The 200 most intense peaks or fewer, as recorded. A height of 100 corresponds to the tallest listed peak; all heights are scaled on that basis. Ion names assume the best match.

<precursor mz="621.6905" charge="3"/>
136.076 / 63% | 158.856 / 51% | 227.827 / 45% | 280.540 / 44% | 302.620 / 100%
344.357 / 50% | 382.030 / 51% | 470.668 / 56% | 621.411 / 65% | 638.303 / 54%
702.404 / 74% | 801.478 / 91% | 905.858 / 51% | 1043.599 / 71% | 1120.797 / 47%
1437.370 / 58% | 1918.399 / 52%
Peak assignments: y6 702.404; y7 +V 801.478
Interpretation: TATFSISILQVIDTVVR
Assignment confidence: toss-up
Neutral mass: 1862.050 Da

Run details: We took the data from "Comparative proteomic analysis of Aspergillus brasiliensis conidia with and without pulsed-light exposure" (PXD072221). Sample origin: Aspergillus brasiliensis CBS 101740. Recorded for this sample: strain: CBS 101740; material: conidia; treatment: pulsed light; dose: 1.24 J/cm2. Enzyme: trypsin. Instrument for these spectra: Q Exactive HF.